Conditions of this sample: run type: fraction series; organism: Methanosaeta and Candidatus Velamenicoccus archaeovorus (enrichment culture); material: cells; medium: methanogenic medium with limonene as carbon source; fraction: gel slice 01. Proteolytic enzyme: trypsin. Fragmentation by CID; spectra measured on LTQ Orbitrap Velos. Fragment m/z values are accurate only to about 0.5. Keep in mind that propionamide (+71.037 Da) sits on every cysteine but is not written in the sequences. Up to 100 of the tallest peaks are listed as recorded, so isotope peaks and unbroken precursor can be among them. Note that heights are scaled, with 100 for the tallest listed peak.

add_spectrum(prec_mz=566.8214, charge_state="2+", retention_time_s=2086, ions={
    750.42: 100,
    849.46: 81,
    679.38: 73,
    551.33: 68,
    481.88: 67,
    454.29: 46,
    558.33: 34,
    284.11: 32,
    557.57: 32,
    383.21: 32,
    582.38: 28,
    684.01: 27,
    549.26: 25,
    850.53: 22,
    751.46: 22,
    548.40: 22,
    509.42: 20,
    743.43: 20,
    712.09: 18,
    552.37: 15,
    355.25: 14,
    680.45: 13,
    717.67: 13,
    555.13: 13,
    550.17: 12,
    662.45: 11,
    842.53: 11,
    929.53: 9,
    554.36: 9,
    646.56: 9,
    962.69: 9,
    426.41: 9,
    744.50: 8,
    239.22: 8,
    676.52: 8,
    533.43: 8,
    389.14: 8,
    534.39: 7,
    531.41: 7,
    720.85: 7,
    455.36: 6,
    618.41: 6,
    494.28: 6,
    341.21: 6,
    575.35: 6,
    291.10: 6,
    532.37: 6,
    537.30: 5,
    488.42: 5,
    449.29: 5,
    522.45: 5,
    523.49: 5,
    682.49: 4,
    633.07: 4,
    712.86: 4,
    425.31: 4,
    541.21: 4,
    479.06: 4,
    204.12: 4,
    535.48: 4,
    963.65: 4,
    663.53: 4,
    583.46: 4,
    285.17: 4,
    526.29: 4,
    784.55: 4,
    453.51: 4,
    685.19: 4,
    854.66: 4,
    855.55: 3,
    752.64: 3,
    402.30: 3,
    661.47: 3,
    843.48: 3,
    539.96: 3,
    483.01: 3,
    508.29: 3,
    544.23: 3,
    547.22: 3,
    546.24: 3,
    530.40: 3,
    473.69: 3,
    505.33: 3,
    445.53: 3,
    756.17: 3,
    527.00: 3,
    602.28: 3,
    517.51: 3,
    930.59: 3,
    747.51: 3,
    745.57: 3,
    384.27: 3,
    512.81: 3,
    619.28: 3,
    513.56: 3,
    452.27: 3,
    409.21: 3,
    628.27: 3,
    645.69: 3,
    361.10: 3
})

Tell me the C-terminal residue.
Lysine, written K.

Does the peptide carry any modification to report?
None to report.

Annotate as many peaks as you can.
| m/z | ion |
|---|---|
| 204.12 | y2 +GK |
| 291.10 | y3 +S |
| 551.33 | y5 +PY |
| 679.38 | y6 +Q |
| 750.42 | y7 +A |
| 849.46 | y8 +V |
| 962.69 | y9 +I |
| 481.88 | y9^2 |
| 284.11 | b3 +GLI |
| 383.21 | b4 +V |
| 582.38 | b6 +AQ |
| 842.53 | b8 +PY |
| 929.53 | b9 +S |
| 355.25 | a4 |
| 554.36 | a6 |
| 454.29 | y4 or b5 |
| 557.57 | precursor-H2O^2 |
| 384.27 | b4+i |
| 552.37 | y5+i |
| 583.46 | b6+i |
| 680.45 | y6+i |
| 751.46 | y7+i |
| 843.48 | b8+i |
| 850.53 | y8+i |
| 930.59 | b9+i |
| 963.65 | y9+i |

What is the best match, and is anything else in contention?
GLIVAQPYSGK (0.99)

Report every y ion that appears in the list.
y2, y3, y5, y6, y7, y8 and y9.

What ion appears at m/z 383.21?
m/z 383.21 is assigned as b4, that is, the first 4 residues (GLIV), charge 1+.

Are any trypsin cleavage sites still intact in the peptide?
Missed sites: 0.

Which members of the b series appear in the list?
b3, b4, b6, b8 and b9.